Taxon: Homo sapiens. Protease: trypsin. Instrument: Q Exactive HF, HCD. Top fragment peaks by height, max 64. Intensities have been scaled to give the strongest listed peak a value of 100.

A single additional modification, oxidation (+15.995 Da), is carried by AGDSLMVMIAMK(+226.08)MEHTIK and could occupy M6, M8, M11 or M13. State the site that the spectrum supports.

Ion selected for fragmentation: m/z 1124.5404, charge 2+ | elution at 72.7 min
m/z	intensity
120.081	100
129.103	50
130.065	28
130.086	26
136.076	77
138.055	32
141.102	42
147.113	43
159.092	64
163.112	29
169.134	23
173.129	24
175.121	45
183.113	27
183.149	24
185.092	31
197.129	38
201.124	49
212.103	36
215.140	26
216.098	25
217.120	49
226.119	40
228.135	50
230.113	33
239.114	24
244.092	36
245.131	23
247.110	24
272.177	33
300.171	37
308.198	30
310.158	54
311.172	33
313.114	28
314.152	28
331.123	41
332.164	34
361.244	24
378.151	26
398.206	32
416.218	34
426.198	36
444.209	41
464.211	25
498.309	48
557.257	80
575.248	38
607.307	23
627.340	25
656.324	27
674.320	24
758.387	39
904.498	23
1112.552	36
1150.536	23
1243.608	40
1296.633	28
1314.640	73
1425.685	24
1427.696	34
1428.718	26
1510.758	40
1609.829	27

The ion evidence from b6 at 575.248 and b7 at 674.320 matches a modified M8 and not a modification on M6. Looking at y8 at 1243.608, y9 at 1314.640 and y10 at 1427.696, the match is with M8, not with M11. The ions y6 at 758.387, y8 at 1243.608 and y9 at 1314.640 fit M8 and not M13. Site = M8; peptide = AGDSLMVM(+15.99)IAMK(+226.08)MEHTIK.

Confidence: probable
Interpreted peaks: y1 147.113 | y3 361.244 | y4 498.309 | y5 627.340 | y6 758.387 | y7 1112.552 | y8 1243.608 | y9 1314.640 | y10 1427.696 | b3 244.092 | b4 331.123 | b5 444.209 | b6 575.248 | b7 674.320 | y1-H2O 129.103 | y1-NH3 130.086 | y9-H2O 1296.633 | y11-CH4SO 1510.758 | y12-CH4SO 1609.829 | b4-H2O 313.114 | b5-H2O 426.198 | a3 216.098 | int(SLM-H2O) 314.152 | int(SLM) 332.164 | int(MVM(+15.99)) 378.151 | int(AMK(+226.08)) 557.257